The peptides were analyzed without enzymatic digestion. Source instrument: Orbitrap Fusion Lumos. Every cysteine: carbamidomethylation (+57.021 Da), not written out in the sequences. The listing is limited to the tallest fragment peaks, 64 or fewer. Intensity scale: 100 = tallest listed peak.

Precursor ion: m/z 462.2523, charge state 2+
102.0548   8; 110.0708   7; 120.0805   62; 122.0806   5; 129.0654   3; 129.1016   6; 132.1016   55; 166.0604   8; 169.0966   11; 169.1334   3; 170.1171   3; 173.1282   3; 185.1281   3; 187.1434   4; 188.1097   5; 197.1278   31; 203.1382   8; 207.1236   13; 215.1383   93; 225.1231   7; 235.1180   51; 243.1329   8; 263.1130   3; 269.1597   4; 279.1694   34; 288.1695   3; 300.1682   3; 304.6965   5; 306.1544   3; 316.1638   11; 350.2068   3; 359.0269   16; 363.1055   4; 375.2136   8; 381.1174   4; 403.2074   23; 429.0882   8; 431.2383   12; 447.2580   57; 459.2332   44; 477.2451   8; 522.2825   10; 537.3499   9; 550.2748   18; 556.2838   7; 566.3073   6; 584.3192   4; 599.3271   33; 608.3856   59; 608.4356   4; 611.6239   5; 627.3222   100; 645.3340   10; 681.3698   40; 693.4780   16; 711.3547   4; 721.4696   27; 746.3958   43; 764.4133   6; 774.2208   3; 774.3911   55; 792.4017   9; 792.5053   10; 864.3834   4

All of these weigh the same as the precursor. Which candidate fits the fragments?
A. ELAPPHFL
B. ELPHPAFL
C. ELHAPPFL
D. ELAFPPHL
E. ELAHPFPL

Final answer: B, ELPHPAFL. How many b and y ions does each candidate match? 6 for A, 10 for B, 6 for C, 5 for D and 4 for E.

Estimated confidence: very strong
Peak identities:
mz,ion
102.0548,a(1)
110.0708,immonium H
120.0805,immonium F
132.1016,y(1)
169.0966,internal PA
207.1236,internal PH-CO
215.1383,a(2)
225.1231,b(2)-H2O
235.1180,internal PH
243.1329,b(2)
279.1694,y(2)
306.1544,internal HPA
316.1638,internal PAF
350.2068,y(3)
403.2074,internal PHPA
447.2580,y(4)
459.2332,b(4)-H2O
477.2451,b(4)
550.2748,internal PHPAF
556.2838,b(5)-H2O
584.3192,y(5)
627.3222,b(6)-H2O
645.3340,b(6)
681.3698,y(6)
774.3911,b(7)-H2O
792.4017,b(7)